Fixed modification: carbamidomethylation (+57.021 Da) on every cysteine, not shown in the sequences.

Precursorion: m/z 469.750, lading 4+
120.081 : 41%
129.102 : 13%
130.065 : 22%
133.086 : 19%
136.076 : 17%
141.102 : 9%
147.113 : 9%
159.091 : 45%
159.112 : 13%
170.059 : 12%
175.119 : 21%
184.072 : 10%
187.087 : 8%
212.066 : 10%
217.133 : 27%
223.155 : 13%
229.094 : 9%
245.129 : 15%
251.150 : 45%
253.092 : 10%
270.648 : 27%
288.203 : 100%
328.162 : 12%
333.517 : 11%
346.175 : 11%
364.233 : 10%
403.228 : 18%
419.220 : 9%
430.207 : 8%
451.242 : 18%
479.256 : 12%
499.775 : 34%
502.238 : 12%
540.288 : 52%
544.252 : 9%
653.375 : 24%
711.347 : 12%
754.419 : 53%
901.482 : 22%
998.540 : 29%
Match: NNVLHLWPFTIHDLR isolated at M+1 (0.50) / NN[Deamidated]VLHLWPFTIHDLR (0.25) / N[Deamidated]NVLHLWPFTIHDLR (0.10)
Ions assigned for the first candidate: imm. F 120.08, imm. W 159.09, y(1) 175.12, b(2)-NH3 212.07, internal PF-CO 217.13, internal LH-CO 223.16, b(2) 229.09, internal PF 245.13, internal LH 251.15, internal HD 253.09, y(4)²⁺ 270.65, y(2) 288.20, b(3) 328.16, y(8)³⁺ 333.52, internal PFT 346.18, internal LHL 364.23, y(3) 403.23, y(7)²⁺ 451.24, b(8)-NH3²⁺ 479.26, y(8)²⁺ 499.78, y(4) 540.29, y(5) 653.38, internal PFTIHD 711.35, y(6) 754.42, y(7) 901.48, y(8) 998.54

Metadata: The sample was sourced from Homo sapiens. Sample conditions: run type: fraction series; strain: HEK293; material: cells; dose: 250 µg peptide; fraction: 06. The protein sample was treated with trypsin for digestion. Acquired with HCD fragmentation.